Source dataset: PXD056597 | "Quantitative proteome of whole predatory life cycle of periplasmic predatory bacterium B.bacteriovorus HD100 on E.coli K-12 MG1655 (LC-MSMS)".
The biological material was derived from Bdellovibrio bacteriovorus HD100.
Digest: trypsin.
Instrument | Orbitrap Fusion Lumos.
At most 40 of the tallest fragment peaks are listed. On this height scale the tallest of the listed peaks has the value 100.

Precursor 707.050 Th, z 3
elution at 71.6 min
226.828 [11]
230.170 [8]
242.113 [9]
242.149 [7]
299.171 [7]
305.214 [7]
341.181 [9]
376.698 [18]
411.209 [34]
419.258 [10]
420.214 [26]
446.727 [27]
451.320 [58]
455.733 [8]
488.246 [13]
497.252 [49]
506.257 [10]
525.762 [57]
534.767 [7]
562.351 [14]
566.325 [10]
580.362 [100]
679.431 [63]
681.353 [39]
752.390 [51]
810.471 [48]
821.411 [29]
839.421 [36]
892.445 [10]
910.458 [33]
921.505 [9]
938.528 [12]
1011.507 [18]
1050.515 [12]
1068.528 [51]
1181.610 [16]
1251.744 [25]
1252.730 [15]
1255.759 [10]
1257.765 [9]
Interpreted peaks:
m/z 451.32: y1
m/z 580.36: y2
m/z 679.43: y3
m/z 810.47: y4
m/z 938.53: y5
m/z 419.26: b1
m/z 566.33: b2
m/z 681.35: b3
m/z 752.39: b4
m/z 839.42: b5
m/z 910.46: b6
m/z 1011.51: b7
m/z 1068.53: b8
m/z 1181.61: b9
m/z 562.35: y2-H2O
m/z 921.51: y5-NH3
m/z 821.41: b5-H2O
m/z 892.45: b6-H2O
m/z 1050.52: b8-H2O
m/z 242.15: internal-LQ
m/z 299.17: internal-GLQ
m/z 305.21: intact tag
First choice: [+304.2071]-NFDASATGLQMVEK[+304.2071] (confidence 0.99)
Formula: C80[13C]14H153N19[15N]4O29S; Theoretical neutral mass: 2118.1276 Da; Matched intensity: 65%; Bond coverage: 13 of 13; Source protein: NADH dehydrogenase I chain M (nuoM, Q6MGN7); Position in protein: 47-60; Taxon: Bdellovibrio bacteriovorus